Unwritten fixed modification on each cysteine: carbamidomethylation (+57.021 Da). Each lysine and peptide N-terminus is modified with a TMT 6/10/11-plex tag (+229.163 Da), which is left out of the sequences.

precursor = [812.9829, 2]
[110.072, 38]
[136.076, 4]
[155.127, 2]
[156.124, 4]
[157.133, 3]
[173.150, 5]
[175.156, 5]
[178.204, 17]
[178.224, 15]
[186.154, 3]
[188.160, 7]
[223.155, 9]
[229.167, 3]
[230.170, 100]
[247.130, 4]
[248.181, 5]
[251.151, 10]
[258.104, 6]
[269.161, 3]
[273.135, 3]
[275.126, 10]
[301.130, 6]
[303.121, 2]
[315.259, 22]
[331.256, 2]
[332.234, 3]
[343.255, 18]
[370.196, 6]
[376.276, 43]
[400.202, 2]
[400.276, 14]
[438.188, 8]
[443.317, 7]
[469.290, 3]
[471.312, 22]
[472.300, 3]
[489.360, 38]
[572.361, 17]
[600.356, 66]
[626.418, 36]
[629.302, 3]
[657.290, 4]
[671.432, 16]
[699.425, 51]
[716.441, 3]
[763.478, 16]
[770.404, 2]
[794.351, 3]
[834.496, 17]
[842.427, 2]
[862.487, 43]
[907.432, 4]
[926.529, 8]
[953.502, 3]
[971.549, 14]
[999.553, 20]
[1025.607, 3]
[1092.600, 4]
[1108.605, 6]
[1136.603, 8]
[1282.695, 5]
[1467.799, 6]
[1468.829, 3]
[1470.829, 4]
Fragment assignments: 110.072 H immonium, 136.076 Y immonium, 223.155 int. HL-CO, 230.170 intact tag, 247.130 int. HH-CO, 251.151 int. HL, 273.135 int. YH-CO, 275.126 int. HH, 301.130 int. YH, 315.259 a(1), 343.255 b(1), 376.276 y(1), 400.276 b(2), 438.188 int. YHH, 443.317 a(3), 471.312 b(3), 489.360 y(2), 572.361 a(4), 600.356 b(4), 626.418 y(3), 671.432 a(5), 699.425 b(5), 763.478 y(4), 834.496 a(6), 862.487 b(6), 971.549 a(7), 999.553 b(7), 1025.607 y(6), 1108.605 a(8), 1136.603 b(8), 1282.695 y(9)
First choice: IGAEVYHHLK (0.99)
Modified residues: only the fixed ones
Molecular formula: C70[13C]8H123N17[15N]2O18
Theoretical neutral mass: 1623.9503 Da
Error: +0.6 ppm
Explained intensity: 82%
Backbone bonds with an ion: 9 of 9
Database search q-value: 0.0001
From protein: Beta-enolase (Eno3, P21550)
Order not fixed by the main ion series: none

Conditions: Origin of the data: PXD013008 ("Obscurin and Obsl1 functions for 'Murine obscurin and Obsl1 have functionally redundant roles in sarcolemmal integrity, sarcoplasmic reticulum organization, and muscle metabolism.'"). Material from Mus musculus was analysed. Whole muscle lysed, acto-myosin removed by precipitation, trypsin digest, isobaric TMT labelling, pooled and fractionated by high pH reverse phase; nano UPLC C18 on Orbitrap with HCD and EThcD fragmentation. Recorded for this sample: run type: fraction series; material: soleus muscle. The sample was digested using trypsin. Measured on LTQ Orbitrap Elite (HCD).